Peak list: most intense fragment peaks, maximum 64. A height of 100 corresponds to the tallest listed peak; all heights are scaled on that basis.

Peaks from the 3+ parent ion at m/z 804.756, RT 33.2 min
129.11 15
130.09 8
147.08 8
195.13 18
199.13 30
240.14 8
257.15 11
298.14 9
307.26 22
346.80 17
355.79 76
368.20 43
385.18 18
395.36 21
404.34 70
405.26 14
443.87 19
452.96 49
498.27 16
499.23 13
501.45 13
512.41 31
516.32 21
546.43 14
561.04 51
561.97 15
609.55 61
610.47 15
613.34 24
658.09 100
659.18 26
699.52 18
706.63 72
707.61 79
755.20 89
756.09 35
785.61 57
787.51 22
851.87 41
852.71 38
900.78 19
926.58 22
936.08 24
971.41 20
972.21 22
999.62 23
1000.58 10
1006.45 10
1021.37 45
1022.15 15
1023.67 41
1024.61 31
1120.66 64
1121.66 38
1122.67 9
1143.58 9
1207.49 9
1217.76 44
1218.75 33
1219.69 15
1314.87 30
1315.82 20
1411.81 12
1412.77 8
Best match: QQQMPPPPPPPPPPPPAGGTGGKGK - firm, 99%
Modifications: none
Molecular formula: C109H170N30O30S
Theoretical neutral mass: 2411.2420 Da
Share of listed intensity explained: 55%
Taxon: Homo sapiens
Measured neutral mass: 2411.246 Da
Order not fixed by the main ion series: P15-G21, G22-G24
Annotated peaks:
658.09	y15++
755.20	y17++
706.63	y16++
1120.66	y13
609.55	y14++
561.04	y13++
452.96	b8++
1217.76	y14
1023.67	y12
851.87	y19++
1121.66	y13 iso1
1218.75	y14 iso1
1024.61	y12 iso1
512.41	y12++
1314.87	y15
613.34	b5
307.26	b5++
926.58	y11
516.32	b4
1315.82	y15 iso1
900.78	y20++
385.18	b3
195.13	y4++
498.27	b4-H2O
129.11	y1-H2O or b2++
501.45	b9++
1411.81	y16
257.15	b2
147.08	y1
1412.77	y16 iso1
240.14	b2-NH3

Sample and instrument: Sample organism: Homo sapiens. The study asks which proteins associate with the CTP synthetase CTPS1. GFP-tagged CTPS1 or GFP alone was stably expressed in CTPS1-knockout HEK293T cells and pulled down with anti-GFP beads for interactor identification by LC-MS/MS, with four independent samples per bait. The peptides result from digestion with trypsin. Fragment spectra were generated by HCD and measured on Orbitrap Fusion. Fragment m/z values are accurate only to about 0.5.